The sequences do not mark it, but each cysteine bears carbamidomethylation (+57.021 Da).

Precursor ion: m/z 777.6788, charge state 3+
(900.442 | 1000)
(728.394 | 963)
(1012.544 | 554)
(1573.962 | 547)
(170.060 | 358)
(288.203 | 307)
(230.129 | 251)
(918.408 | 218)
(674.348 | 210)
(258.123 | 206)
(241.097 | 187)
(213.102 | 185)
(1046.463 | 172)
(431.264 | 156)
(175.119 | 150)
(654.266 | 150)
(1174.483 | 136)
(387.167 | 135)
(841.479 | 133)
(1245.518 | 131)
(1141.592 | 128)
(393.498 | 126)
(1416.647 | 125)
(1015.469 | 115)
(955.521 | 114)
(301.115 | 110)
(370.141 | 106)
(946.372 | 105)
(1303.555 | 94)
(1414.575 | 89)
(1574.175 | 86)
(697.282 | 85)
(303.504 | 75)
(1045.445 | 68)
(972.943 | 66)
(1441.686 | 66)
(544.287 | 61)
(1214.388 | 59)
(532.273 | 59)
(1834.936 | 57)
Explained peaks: {"230.129": "a2", "258.123": "b2", "301.115": "internal-NEG", "387.167": "b3", "431.264": "y4", "674.348": "y6", "900.442": "y8", "972.943": "y16 2+", "1015.469": "y9", "1303.555": "y11", "1414.575": "b11-NH3", "1416.647": "y12"}
Putative IDs:
* WAEVYEHLCQDPENEGNLK (prob. 0.90)
Modifications: only the fixed ones
Chemical formula: C101H147N27O35S
Precursor mass error: -5.5 ppm
Explained intensity: 32%
Cleavages seen: 8 of 18
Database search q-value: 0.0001
Source protein: Choline O-acetyltransferase (A0A3Q0KP43)
Protein positions: 265-283
Species: Schistosoma mansoni
Measured neutral mass: 2330.015 Da
Order taken from the database: W1-A2, V4-H7, C9-Q10, P12-E13, N14-E15, G16-K19

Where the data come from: Taxon: Schistosoma mansoni. Adult worms perfused from mice at 45 days, fixed in RNAlater, microdissected; sonicated, RapiGest denaturation, reduction/alkylation, trypsin digestion; nano-LC-MS/MS DDA on Q Exactive HF, Orbitrap Fusion (CID/HCD) or Q Exactive (geLC). Experimental condition: material: esophageal fragment; time: adult, 45 days after mouse infection. The proteins had been digested by trypsin.